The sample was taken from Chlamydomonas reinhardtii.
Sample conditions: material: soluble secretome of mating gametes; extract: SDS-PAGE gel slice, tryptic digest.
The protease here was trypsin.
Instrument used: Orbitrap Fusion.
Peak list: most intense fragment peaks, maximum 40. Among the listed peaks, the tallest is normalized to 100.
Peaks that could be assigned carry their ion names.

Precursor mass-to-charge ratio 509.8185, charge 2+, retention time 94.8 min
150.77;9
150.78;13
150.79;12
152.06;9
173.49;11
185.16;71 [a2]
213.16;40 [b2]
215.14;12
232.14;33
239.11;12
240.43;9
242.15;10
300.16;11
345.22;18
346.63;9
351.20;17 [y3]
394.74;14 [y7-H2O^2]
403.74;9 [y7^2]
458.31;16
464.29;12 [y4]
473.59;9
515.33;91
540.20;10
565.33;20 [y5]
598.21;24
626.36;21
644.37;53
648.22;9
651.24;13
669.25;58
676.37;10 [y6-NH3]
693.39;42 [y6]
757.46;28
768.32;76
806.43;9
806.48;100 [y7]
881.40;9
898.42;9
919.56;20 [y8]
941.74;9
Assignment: VLLQTLGFK, secure, 99%
Modifications: none | Molecular formula: C49H83N11O12 | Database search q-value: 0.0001 | Organism: Chlamydomonas reinhardtii